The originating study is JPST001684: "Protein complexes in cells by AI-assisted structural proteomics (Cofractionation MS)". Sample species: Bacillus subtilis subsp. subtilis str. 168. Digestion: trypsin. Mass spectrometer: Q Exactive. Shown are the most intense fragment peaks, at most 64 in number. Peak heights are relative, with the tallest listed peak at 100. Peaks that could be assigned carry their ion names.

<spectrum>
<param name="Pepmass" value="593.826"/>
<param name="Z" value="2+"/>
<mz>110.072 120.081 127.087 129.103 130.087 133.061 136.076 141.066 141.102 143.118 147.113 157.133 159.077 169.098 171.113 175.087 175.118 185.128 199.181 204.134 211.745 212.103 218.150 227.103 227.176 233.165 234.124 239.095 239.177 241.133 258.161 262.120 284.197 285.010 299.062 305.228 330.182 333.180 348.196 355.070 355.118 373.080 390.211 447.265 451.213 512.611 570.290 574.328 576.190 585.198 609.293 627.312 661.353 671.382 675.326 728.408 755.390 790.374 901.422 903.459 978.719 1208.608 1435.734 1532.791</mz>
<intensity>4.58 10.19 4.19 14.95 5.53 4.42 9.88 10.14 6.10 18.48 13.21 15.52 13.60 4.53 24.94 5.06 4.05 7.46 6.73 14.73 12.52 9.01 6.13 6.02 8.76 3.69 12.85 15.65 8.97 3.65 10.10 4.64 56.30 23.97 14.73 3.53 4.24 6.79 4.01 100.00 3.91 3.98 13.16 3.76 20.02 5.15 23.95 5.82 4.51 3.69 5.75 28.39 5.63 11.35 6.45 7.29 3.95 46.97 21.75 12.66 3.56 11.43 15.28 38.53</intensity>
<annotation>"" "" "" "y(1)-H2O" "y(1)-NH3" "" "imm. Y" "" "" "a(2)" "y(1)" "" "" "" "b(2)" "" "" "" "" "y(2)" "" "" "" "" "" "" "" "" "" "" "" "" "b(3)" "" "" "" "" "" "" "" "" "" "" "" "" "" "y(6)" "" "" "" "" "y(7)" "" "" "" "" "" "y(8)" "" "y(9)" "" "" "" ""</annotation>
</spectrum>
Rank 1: GILLYGPPGN(deam)GK
Est. probability: 95%
Elemental formula: C55H87N13O16
Cleavages seen: 7 of 11
From protein: Uncharacterized ATPase YjoB (yjoB, O34703)
Location: 222-233
Measured neutral mass: 1185.637 Da